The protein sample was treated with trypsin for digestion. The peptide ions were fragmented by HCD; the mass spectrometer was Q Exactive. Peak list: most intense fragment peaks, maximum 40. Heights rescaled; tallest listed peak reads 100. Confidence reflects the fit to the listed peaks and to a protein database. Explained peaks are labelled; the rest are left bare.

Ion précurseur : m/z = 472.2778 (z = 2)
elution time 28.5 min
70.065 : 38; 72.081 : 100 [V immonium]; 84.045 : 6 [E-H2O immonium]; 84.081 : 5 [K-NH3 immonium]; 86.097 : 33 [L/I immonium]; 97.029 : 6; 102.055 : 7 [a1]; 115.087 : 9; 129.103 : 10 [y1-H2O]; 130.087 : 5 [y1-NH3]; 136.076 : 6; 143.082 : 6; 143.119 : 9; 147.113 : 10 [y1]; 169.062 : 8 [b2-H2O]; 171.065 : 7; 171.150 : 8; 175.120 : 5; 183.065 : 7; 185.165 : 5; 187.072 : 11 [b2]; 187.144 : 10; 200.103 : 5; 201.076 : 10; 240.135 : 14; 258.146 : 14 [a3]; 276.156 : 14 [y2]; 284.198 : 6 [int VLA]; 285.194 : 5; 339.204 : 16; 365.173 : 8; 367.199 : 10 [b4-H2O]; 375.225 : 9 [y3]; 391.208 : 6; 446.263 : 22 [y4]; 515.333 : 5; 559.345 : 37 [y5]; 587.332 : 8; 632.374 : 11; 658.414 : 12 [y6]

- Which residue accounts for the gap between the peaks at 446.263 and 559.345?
  The match is leucine or isoleucine (L/I): gap 113.082, residue mass 113.084.

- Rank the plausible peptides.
  EGVVLAVEK
Est. probability: 99%

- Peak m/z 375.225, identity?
  The identity of the m/z 375.225 peak is y3: the last 3 residues (VEK), charge 1+.

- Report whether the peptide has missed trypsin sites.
  Missed cleavages: none.